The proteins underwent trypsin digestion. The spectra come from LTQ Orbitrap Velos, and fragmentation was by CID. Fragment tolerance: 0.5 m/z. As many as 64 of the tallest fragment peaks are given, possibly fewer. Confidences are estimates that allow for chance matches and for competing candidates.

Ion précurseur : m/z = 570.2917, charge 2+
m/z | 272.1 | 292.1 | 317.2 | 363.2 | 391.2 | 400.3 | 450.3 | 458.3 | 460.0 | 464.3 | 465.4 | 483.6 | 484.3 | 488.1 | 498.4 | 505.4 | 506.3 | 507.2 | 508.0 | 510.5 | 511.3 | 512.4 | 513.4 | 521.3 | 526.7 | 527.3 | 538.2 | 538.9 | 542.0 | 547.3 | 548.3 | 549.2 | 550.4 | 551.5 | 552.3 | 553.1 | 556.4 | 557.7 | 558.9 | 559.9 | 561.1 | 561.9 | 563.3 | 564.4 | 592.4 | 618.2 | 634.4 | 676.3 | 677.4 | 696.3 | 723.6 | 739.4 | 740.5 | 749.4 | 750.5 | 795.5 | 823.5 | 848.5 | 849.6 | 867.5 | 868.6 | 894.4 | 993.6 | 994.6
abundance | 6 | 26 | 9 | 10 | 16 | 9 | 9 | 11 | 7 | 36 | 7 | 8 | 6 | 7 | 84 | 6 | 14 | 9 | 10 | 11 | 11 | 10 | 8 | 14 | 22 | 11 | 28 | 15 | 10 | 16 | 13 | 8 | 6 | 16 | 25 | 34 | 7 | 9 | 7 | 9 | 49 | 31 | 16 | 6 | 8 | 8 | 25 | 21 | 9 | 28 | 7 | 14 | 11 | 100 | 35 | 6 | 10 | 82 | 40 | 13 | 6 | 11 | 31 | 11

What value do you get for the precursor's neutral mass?
The expression (m/z − 1.00728) × 2 evaluates to 1138.569 Da.

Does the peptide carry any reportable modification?
Yes, as follows: oxidation on M3.

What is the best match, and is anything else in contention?
SGM(+15.99)VDAVFAVK
Conf.: firm

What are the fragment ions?
749.4 = y7, 498.4 = y9++, 848.5 = y8, 561.1 = parent-H2O++, 849.6 = y8 iso1, 464.3 = y4, 750.5 = y7 iso1, 993.6 = b10, 292.1 = b3, 634.4 = y6, 676.3 = b7, 563.3 = y5, 391.2 = b4, 506.3 = b5, 894.4 = b9, 994.6 = b10 iso1, 363.2 = a4, 823.5 = b8, 317.2 = y3, 677.4 = b7 iso1, 488.1 = b5-H2O, 465.4 = y4 iso1, 564.4 = y5 iso1

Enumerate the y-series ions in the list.
y3, y4, y5, y6, y7, y8 and y9.